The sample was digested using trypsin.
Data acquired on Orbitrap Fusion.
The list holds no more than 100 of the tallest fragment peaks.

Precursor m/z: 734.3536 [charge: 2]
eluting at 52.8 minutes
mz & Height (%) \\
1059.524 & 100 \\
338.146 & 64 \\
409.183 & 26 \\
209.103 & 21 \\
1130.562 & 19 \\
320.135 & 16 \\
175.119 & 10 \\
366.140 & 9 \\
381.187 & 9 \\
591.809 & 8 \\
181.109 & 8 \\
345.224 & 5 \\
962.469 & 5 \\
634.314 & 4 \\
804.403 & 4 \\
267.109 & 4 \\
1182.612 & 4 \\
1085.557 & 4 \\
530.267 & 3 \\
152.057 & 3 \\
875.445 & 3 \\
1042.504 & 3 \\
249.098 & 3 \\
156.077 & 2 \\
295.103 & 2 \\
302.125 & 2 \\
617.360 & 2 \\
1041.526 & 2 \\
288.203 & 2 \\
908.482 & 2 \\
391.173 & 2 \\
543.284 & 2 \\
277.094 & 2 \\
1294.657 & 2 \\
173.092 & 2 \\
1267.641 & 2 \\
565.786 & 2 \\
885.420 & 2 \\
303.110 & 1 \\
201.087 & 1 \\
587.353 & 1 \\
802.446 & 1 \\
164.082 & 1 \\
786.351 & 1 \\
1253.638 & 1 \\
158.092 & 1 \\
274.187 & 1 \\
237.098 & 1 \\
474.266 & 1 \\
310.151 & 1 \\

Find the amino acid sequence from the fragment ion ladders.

Precursor m/z = 734.3536, charge = 2+, neutral mass = 1466.693 Da.

Beginning at water plus a proton (19.018), read the y ions from the C-terminus:
y1 175.119: +156.101 = R
y2 274.187: +99.068 = V
y3 345.224: +71.037 = A
y4 474.266: +129.042 = E
y5 587.353: +113.087 = L/I
y7 804.403: +217.050 = a gap that fits C(+57.02) + G (order open)
y8 875.445: +71.042 = A
y9 962.469: +87.024 = S
y10 1059.524: +97.055 = P
y11 1130.562: +71.038 = A
Last y -> MH+ (whole peptide): 337.14 = residues not identified by this step

b series | from N-terminus | start H+ (1.007):
b2 201.087: +200.080 = a gap that fits A + E (order open)
b3 338.146: +137.059 = H
b4 409.183: +71.037 = A

So far the sequence reads {200.080}HAPSA{217.050}LEAVR, with masses in place of the unread parts. Mass does not tell L from I, so L stands for either.

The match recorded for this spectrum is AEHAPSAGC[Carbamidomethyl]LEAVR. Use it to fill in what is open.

200.080: AE, 200.080 by calculation
217.050: GC[Carbamidomethyl], 217.052 by calculation
Its calculated mass is 1466.694 Da, and the precursor gives 1466.693.

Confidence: confident
Interpreted peaks: y1-NH3+ (158.092), a2+ (173.092), y1+ (175.119), internal HA-CO (181.109), b2+ (201.087), internal HA (209.103), internal EH-H2O (249.098), internal EH (267.109), y2+ (274.187), a3+ (310.151), b3-H2O+ (320.135), b3+ (338.146), y3+ (345.224), a4+ (381.187), b4-H2O+ (391.173), b4+ (409.183), y4+ (474.266), y10++ (530.267), y11++ (565.786), y5+ (587.353), y12++ (634.314), y7+ (804.403), y8+ (875.445), y9+ (962.469), y10-NH3+ (1042.504), y10+ (1059.524), y11+ (1130.562)